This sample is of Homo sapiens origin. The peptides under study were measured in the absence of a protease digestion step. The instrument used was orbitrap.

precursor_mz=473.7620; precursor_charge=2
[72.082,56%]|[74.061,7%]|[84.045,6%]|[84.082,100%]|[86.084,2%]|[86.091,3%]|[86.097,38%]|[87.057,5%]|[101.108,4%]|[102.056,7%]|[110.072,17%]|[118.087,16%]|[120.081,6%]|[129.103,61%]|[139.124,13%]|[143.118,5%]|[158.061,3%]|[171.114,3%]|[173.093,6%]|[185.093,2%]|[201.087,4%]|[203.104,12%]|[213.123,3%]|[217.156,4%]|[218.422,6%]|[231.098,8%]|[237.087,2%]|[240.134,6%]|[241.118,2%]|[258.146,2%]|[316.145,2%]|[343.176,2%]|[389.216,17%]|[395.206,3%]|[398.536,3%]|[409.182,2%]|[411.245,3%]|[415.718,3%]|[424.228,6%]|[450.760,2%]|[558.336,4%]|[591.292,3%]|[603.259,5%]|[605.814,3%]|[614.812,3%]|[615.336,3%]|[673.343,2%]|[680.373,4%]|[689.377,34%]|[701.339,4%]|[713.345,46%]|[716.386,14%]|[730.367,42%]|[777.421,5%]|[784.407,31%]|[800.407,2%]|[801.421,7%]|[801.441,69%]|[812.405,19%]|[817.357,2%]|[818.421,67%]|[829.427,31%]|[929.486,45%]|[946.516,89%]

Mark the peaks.
| m/z | ion |
|---|---|
| 118.087 | y1+ |
| 217.156 | y2+ |
| 558.336 | y5+ |
| 689.377 | y6+ |
| 818.421 | y7+ |
| 258.146 | b2+ |
| 730.367 | b6+ |
| 829.427 | b7+ |
| 800.407 | y7-H2O+ |
| 240.134 | b2-H2O+ |
| 241.118 | b2-NH3+ |
| 713.345 | b6-NH3+ |
| 812.405 | b7-NH3+ |
| 101.108 | a1+ |
| 801.441 | a7+ |
| 946.516 | precursor+ |
| 72.082 | imm(V) |
| 84.045 | imm(E-H2O) |
| 84.082 | imm(K-NH3) |
| 87.057 | imm(N) |
| 102.056 | imm(E) |

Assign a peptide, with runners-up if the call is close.
KEMRANVV
Posterior probability: 99%

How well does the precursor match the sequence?
Calculated m/z 473.7606 implies an error of +3.0 ppm.